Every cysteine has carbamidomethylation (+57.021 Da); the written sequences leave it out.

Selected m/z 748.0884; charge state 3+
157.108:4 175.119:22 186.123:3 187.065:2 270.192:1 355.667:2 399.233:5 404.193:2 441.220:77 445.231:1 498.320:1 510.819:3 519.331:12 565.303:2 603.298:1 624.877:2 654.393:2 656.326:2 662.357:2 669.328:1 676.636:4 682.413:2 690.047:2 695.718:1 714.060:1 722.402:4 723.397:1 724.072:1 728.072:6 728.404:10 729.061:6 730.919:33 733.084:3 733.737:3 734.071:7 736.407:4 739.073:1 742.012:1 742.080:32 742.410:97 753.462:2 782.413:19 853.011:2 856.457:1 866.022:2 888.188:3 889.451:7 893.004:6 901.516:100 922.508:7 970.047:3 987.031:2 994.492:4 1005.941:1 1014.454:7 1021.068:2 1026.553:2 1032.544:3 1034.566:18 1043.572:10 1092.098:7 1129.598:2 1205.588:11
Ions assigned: 901.516 -> b16^2+ | 742.410 -> precursor-NH3^3+ | 441.220 -> y3 | 730.919 -> b13^2+ | 742.080 -> precursor-H2O^3+ | 175.119 -> y1 | 782.413 -> y6 | 1034.566 -> b18^2+ | 519.331 -> b9^2+ | 1205.588 -> y10 | 1043.572 -> y18^2+ | 922.508 -> y16^2+ | 893.004 -> b16-NH3^2+ | 399.233 -> b3 | 157.108 -> y1-H2O | 722.402 -> b13-NH3^2+ | 994.492 -> y8 | 970.047 -> b17^2+ | 510.819 -> b9-NH3^2+ | 624.877 -> b11^2+ | 753.462 -> b7 | 654.393 -> b6 | 987.031 -> y17^2+ | 603.298 -> y10^2+ | 669.328 -> y5 | 270.192 -> b2
Call: RLEAALVKRPNPDILDHER
Estimated probability: 0.99
Chemical formula: C97H164N32O29 | Theoretical neutral mass: 2241.2342 Da | Precursor mass error: +4.1 ppm | Protein match: Serine/arginine repetitive matrix protein 2 (SRRM2, Q9UQ35) | Residues: 44-62 | Measured neutral mass: 2241.243 Da | Order not fixed by the main ion series: A4-L6, K8-R9, P10-N11, P12-D13, L15-D16

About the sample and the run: Sample organism: Homo sapiens. Protein digestion was performed with trypsin. MS2 fragmentation method: HCD.